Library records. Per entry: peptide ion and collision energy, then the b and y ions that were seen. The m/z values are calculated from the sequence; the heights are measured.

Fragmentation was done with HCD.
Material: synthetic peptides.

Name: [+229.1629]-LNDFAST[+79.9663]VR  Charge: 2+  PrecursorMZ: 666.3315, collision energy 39
175.119 = 79 y1; 274.187 = 53 y2; 343.254 = 33 b1; 457.297 = 13 b2; 572.324 = 100 b3; 719.393 = 33 b4; 790.430 = 32 b5; 877.462 = 5 b6

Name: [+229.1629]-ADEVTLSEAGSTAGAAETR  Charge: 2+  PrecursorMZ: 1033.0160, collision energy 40
175.119 = 38 y1; 276.167 = 61 y2; 301.207 = 26 b1; 405.209 = 4 y3; 416.234 = 100 b2; 476.246 = 6 y4; 545.277 = 90 b3; 547.283 = 7 y5
604.305 = 10 y6; 644.345 = 42 b4; 675.342 = 11 y7; 745.393 = 40 b5; 776.390 = 6 y8; 858.477 = 19 b6; 863.422 = 5 y9; 920.443 = 12 y10
945.509 = 12 b7; 991.480 = 27 y11; 1074.552 = 12 b8; 1120.523 = 8 y12; 1145.589 = 8 b9; 1202.610 = 6 b10; 1207.555 = 19 y13; 1320.639 = 10 y14
1421.687 = 15 y15; 1520.755 = 8 y16; 1649.798 = 10 y17; 1764.825 = 2 y18; 1890.913 = 4 b18

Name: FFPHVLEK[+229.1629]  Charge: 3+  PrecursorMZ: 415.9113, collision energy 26
295.144 = 9 b2; 376.276 = 21 y1; 427.768 = 42 y5²⁺; 476.295 = 100 y6²⁺; 505.318 = 28 y2; 529.256 = 2 b4; 549.829 = 13 y7²⁺; 618.402 = 55 y3
628.324 = 2 b5; 717.471 = 44 y4

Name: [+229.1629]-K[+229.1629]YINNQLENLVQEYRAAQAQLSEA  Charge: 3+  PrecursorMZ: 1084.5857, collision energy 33
219.098 = 5 y2; 294.218 = 2 b1²⁺; 306.130 = 9 y3; 375.749 = 5 b2²⁺; 419.214 = 5 y4; 432.291 = 8 b3²⁺; 489.313 = 15 b4²⁺; 546.334 = 11 b5²⁺
547.272 = 3 y5; 587.428 = 13 b1; 610.364 = 72 b6²⁺; 618.309 = 2 y6; 666.906 = 44 b7²⁺; 731.427 = 70 b8²⁺; 750.491 = 7 b2; 788.448 = 100 b9²⁺
844.990 = 69 b10²⁺; 863.576 = 7 b3; 894.525 = 32 b11²⁺; 958.554 = 7 b12²⁺; 1023.075 = 10 b13²⁺; 1044.543 = 5 y10; 1091.661 = 7 b5; 1182.657 = 8 b15²⁺
1207.607 = 13 y11; 1218.176 = 5 b16²⁺; 1219.720 = 6 b6; 1253.695 = 16 b17²⁺; 1317.724 = 24 b18²⁺; 1332.804 = 4 b7; 1336.649 = 11 y12; 1353.242 = 13 b19²⁺
1417.272 = 14 b20²⁺; 1461.847 = 4 b8; 1464.708 = 14 y13; 1563.776 = 10 y14; 1575.890 = 3 b9

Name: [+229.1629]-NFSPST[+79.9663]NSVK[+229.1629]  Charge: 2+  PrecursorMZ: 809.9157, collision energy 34
344.213 = 71 b1; 376.276 = 100 y1; 475.344 = 16 y2; 491.282 = 70 b2; 562.376 = 27 y3; 578.314 = 96 b3; 676.419 = 54 y4; 762.398 = 12 b5
1041.518 = 7 y7; 1128.550 = 9 y8

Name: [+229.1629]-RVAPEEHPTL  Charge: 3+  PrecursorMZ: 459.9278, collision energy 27
233.150 = 5 y2; 330.202 = 29 y3; 391.740 = 4 b5²⁺; 456.261 = 26 b6²⁺; 524.790 = 100 b7²⁺; 911.515 = 8 b6

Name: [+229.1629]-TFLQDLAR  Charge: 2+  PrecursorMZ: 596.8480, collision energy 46
175.119 = 100 y1; 246.156 = 15 y2; 331.218 = 40 b1; 359.240 = 80 y3; 474.267 = 8 y4; 478.286 = 69 b2; 591.370 = 45 b3; 602.326 = 6 y5
715.410 = 8 y6; 719.429 = 13 b4; 834.456 = 62 b5; 862.478 = 8 y7; 947.540 = 2 b6

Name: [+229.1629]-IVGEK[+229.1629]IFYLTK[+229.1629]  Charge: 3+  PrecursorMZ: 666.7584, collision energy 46
343.254 = 100 b1; 376.276 = 59 y1; 442.323 = 41 b2; 477.323 = 65 y2; 493.326 = 49 b5²⁺; 499.344 = 20 b3; 549.868 = 30 b6²⁺; 590.407 = 46 y3
623.402 = 31 b7²⁺; 628.387 = 46 b4; 685.944 = 5 y7²⁺; 704.934 = 13 b8²⁺; 753.471 = 39 y4; 761.476 = 4 b9²⁺; 778.976 = 7 y9²⁺; 812.000 = 2 b10²⁺
828.510 = 34 y10²⁺; 900.539 = 40 y5; 985.645 = 10 b5; 1013.623 = 14 y6; 1245.797 = 4 b7; 1408.860 = 3 b8

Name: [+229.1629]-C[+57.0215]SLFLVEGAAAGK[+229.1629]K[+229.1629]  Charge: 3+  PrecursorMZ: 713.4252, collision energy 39
367.270 = 6 y2²⁺; 376.276 = 39 y1; 390.201 = 42 b1; 395.781 = 20 y3²⁺; 431.300 = 28 y4²⁺; 466.818 = 31 y5²⁺; 477.233 = 39 b2; 502.337 = 13 y6²⁺
530.848 = 49 y7²⁺; 590.317 = 65 b3; 595.369 = 33 y8²⁺; 644.903 = 27 y9²⁺; 701.445 = 20 y10²⁺; 733.534 = 8 y2; 737.385 = 100 b4; 774.979 = 18 y11²⁺
790.555 = 29 y3; 831.521 = 8 y12²⁺; 850.469 = 73 b5; 861.592 = 27 y4; 875.037 = 10 y13²⁺; 882.000 = 8 b13²⁺; 932.629 = 20 y5; 949.538 = 28 b6
1003.666 = 9 y6; 1060.688 = 23 y7; 1078.580 = 12 b7; 1135.602 = 6 b8; 1189.730 = 19 y8; 1206.639 = 4 b9; 1277.676 = 2 b10; 1288.799 = 7 y9
1348.713 = 3 b11; 1401.883 = 4 y10

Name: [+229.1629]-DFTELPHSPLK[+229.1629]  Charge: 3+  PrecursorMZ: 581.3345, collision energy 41
293.710 = 3 y3²⁺; 345.197 = 12 b1; 376.276 = 39 y1; 489.360 = 14 y2; 492.266 = 12 b2; 535.279 = 2 b7²⁺; 586.413 = 55 y3; 593.313 = 20 b3
673.445 = 29 y4; 722.356 = 100 b4; 810.503 = 3 y5; 835.440 = 47 b5; 907.556 = 2 y6; 932.493 = 1 b6